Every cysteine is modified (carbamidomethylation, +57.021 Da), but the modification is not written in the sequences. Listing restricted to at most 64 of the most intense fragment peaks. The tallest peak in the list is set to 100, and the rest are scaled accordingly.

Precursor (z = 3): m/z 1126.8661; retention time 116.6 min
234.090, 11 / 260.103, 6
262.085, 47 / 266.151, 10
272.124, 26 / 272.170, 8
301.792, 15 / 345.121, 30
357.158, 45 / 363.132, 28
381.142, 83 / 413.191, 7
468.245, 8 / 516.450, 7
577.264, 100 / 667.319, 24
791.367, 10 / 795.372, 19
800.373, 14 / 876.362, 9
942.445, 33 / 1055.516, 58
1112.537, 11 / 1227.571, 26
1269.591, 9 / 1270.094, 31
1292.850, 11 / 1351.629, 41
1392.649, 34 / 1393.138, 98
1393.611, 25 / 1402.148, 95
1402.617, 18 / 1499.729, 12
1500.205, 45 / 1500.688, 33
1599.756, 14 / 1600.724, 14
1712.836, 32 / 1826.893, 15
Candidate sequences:
- GPIDFHQFIGDSWVILFSHPEDYTPVCTT, 90%
Modifications: only the fixed ones
Formula: C157H220N36O46S
Theoretical neutral mass: 3377.5703 Da
Error: +1.8 ppm
Protein: Thioredoxin domain-containing protein (SMACR_07435, A0A8S8ZLW2)
Position in protein: 26-54
Cleavage: one end was not made by the enzyme
Fragment matches: 234.090 -> internal CT-CO | 262.085 -> internal CT | 357.158 -> internal PVC | 363.132 -> y3-H2O | 381.142 -> y3 | 413.191 -> internal FHQ | 577.264 -> y5 | 667.319 -> b6 | 791.367 -> b14-H2O(2+) | 795.372 -> b7 | 800.373 -> b14(2+) | 942.445 -> b8 | 1055.516 -> b9 | 1112.537 -> b10 | 1227.571 -> b11 | 1269.591 -> b22(2+) | 1392.649 -> b24-H2O(2+) | 1393.138 -> b24-NH3(2+) | 1499.729 -> b26(2+) | 1500.688 -> b13 | 1599.756 -> b14 | 1712.836 -> b15

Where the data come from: The sample material stems from Sordaria macrospora. Conditions of this sample: strain: R19027 (wild type); genotype: wild type; genome: PRJNA391581; material: mycelium; time: 7 days; medium: BMM liquid medium; method: trypsin digestion, pH 8. The proteins were cleaved with trypsin.